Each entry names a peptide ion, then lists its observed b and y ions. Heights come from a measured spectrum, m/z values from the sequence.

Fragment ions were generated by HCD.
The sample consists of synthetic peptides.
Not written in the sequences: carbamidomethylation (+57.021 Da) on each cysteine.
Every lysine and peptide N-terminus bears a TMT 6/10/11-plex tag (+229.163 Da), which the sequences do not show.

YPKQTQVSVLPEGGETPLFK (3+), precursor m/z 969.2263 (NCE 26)
<pre>
    {367.244, 200} = y4^2
    {376.276, 500} = y1
    {393.234, 600} = b1
    {523.344, 400} = y2
    {538.829, 100} = b5^2
    {602.858, 500} = b6^2
    {652.358, 3101} = y10^2
    {695.908, 1801} = b8^2
    {708.900, 800} = y11^2
    {733.481, 1801} = y4
    {745.443, 4199} = b9^2
    {801.985, 10000} = b10^2
    {834.529, 500} = y5
    {915.032, 500} = b12^2
    {943.543, 200} = b13^2
    {972.054, 100} = b14^2
    {1020.593, 200} = y7
    {1036.575, 300} = b15^2
    {1077.614, 300} = y8
    {1087.099, 400} = b16^2
    {1257.223, 100} = y19^2
    {1303.710, 1300} = y10
    {1416.794, 100} = y11
</pre>

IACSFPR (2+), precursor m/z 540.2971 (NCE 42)
<pre>
    {175.119, 6831} = y1
    {272.172, 5835} = y2
    {343.254, 6831} = b1
    {414.291, 5498} = b2
    {419.240, 1500} = y3
    {506.272, 1500} = y4
    {574.322, 7334} = b3
    {661.354, 10000} = b4
    {666.303, 1333} = y5
    {737.340, 5835} = y6
    {808.422, 2333} = b5
</pre>

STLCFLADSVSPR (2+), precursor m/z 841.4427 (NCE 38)
<pre>
    {175.119, 1000} = y1
    {272.172, 1899} = y2
    {317.202, 2100} = b1
    {359.204, 800} = y3
    {418.250, 2500} = b2
    {458.272, 400} = y4
    {531.334, 1801} = b3
    {545.304, 10000} = y5
    {660.331, 600} = y6
    {691.365, 2800} = b4
    {731.368, 700} = y7
    {838.433, 3000} = b5
    {844.452, 800} = y8
    {951.517, 1500} = b6
    {991.521, 900} = y9
    {1022.554, 800} = b7
    {1137.581, 2300} = b8
    {1151.551, 1200} = y10
    {1224.613, 700} = b9
    {1264.635, 600} = y11
    {1323.682, 200} = b10
    {1365.683, 700} = y12
    {1410.714, 100} = b11
    {1507.766, 200} = b12
</pre>

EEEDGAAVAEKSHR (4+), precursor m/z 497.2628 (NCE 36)
<pre>
    {175.119, 1899} = y1
    {312.178, 300} = y2
    {319.521, 200} = y6^3
    {352.543, 300} = y7^3
    {359.213, 1100} = b1
    {376.223, 100} = y8^3
    {378.738, 1200} = y4^2
    {399.210, 500} = y3
    {443.259, 1700} = y5^2
    {478.777, 10000} = y6^2
    {488.255, 2600} = b2
    {528.312, 5400} = y7^2
    {563.830, 5801} = y8^2
    {599.349, 600} = y9^2
    {617.298, 2000} = b3
    {627.859, 800} = y10^2
    {685.373, 200} = y11^2
    {732.325, 1400} = b4
    {789.346, 3799} = b5
    {860.383, 1500} = b6
    {931.421, 800} = b7
</pre>

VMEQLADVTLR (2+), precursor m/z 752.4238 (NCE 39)
<pre>
    {175.119, 8701} = y1
    {288.203, 2800} = y2
    {329.239, 6802} = b1
    {389.251, 900} = y3
    {460.279, 2500} = b2
    {488.319, 10000} = y4
    {589.322, 2400} = b3
    {603.346, 500} = y5
    {674.383, 600} = y6
    {717.380, 3201} = b4
    {787.467, 500} = y7
    {830.464, 1300} = b5
    {901.501, 700} = b6
    {915.526, 700} = y8
    {1016.528, 3201} = b7
    {1044.568, 600} = y9
    {1115.597, 400} = b8
    {1175.609, 1600} = y10
    {1216.645, 300} = b9
    {1329.729, 300} = b10
</pre>

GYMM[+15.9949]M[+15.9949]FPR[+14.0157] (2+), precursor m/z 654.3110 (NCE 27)
<pre>
    {189.135, 8799} = y1
    {286.187, 3401} = y2
    {287.192, 4500} = b1
    {433.256, 2500} = y3
    {450.255, 2400} = b2
    {580.291, 2200} = y4
    {581.295, 4500} = b3
    {728.331, 2200} = b4
    {858.367, 1801} = y6
    {875.366, 3301} = b5
    {1022.435, 10000} = b6
</pre>

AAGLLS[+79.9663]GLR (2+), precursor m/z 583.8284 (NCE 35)
<pre>
    {175.119, 10000} = y1
    {288.203, 400} = y2
    {301.207, 2800} = b1
    {345.224, 2600} = y3
    {372.244, 1400} = b2
    {429.266, 1300} = b3
    {542.350, 3401} = b4
    {655.434, 900} = b5
</pre>

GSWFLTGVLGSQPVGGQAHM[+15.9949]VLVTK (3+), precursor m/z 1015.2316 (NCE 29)
<pre>
    {376.276, 10000} = y1
    {477.323, 7500} = y2
    {536.823, 2500} = y7^2
    {560.303, 2500} = b3
    {576.392, 5000} = y3
    {689.476, 5000} = y4
    {693.392, 2500} = y11^2
    {707.371, 5000} = b4
    {788.544, 5000} = y5
    {791.453, 10000} = y13^2
    {820.456, 2500} = b5
    {921.503, 5000} = b6
    {978.525, 7500} = b7
    {984.051, 2500} = y17^2
    {1055.058, 5000} = b19^2
    {1072.639, 2500} = y7
    {1077.593, 10000} = b8
    {1190.677, 7500} = b9
    {1234.651, 2500} = b22^2
    {1247.699, 2500} = b10
    {1334.731, 5000} = b11
    {1335.736, 2500} = y23^2
    {1462.789, 7500} = b12
</pre>

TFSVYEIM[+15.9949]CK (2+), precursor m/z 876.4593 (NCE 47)
<pre>
    {331.218, 7900} = b1
    {376.276, 4099} = y1
    {478.286, 5000} = b2
    {536.306, 2200} = y2
    {565.318, 10000} = b3
    {664.387, 4399} = b4
    {827.450, 2300} = b5
    {956.493, 2200} = b6
</pre>